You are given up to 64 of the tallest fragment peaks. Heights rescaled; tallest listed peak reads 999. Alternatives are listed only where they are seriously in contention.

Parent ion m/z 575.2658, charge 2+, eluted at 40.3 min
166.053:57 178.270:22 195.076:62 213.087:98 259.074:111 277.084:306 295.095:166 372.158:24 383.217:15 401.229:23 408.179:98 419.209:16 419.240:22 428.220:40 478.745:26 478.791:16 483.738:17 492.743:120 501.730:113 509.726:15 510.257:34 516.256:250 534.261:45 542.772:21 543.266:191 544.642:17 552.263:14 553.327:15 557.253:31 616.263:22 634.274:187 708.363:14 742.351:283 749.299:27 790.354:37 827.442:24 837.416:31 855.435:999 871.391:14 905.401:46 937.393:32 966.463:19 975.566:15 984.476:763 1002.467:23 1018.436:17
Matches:
- FPRDPEIEM(+15.99) - almost certain
Calculated mass: 1148.5172 Da; Precursor mass error: -0.1 ppm; Bond coverage: 7 of 8; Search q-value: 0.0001; Order not fixed by the main ion series: P5-E6
Assignments: y1 = 166.053, y2 = 295.095, y3 = 408.179, y5 = 634.274, y6 = 749.299, y7 = 905.401, y8^2 = 501.730, b3 = 401.229, b4 = 516.256, b6 = 742.351, b7 = 855.435, b7^2 = 428.220, b8 = 984.476, b8^2 = 492.743, y2-H2O = 277.084, y5-H2O = 616.263, b3-H2O = 383.217, b7-H2O = 837.416, b8-H2O = 966.463, b8-H2O^2 = 483.738, a7 = 827.442, precursor-CH4SO^2 = 543.266, int. DP = 213.087, int. PRDPEI = 708.363

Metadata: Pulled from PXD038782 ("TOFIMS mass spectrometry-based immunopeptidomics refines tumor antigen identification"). The sample was taken from Homo sapiens. Experimental condition: extract: HLA ligand immunoaffinity purification; method: Orbitrap Fusion Lumos DDA. The peptides under study were measured in the absence of a protease digestion step. Fragmentation method: CID.